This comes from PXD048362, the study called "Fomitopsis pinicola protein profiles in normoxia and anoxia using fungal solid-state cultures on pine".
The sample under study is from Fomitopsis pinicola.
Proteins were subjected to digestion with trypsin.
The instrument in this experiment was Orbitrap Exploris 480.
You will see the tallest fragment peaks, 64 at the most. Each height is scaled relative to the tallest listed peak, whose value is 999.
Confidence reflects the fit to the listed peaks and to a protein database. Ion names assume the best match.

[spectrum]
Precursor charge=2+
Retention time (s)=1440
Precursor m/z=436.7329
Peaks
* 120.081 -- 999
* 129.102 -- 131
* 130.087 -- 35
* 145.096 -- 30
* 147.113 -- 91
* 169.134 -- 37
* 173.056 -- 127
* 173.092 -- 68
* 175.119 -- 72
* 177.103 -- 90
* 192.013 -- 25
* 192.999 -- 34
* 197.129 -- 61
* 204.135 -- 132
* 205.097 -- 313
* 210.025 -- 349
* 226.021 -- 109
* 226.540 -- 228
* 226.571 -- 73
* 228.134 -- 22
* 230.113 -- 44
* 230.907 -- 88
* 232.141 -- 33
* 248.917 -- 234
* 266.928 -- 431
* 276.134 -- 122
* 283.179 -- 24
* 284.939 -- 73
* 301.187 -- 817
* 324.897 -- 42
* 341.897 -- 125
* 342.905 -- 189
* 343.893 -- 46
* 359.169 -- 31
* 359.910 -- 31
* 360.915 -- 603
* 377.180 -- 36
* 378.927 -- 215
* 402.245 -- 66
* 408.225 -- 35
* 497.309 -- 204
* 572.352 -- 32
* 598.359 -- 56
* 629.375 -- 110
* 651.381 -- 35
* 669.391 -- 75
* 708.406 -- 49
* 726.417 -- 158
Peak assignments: 173.056 [b2], 175.119 [y1], 232.141 [y2], 402.245 [y4], 572.352 [y6], 629.375 [y7]
Top candidate: DGAGGLAVGR, very likely
Molecular formula: C35H61N13O13; Precursor mass error: +0.1 ppm; Matched intensity: 6%; Backbone bonds with an ion: 6 of 9; Protein match: Protein arginine N-methyltransferase (FOMPIDRAFT_1111331, S8G5Z6); Protein positions: 701-710; Precursor neutral mass: 871.451 Da
Probably co-isolated: FGATPVPGK, 2+, precursor 437.25. Ions: 147.113 [y1], 204.135 [y2], 205.097 [b2], 276.134 [b3], 301.187 [y3], 377.180 [b4], 497.309 [y5], 598.359 [y6], 669.391 [y7], 726.417 [y8]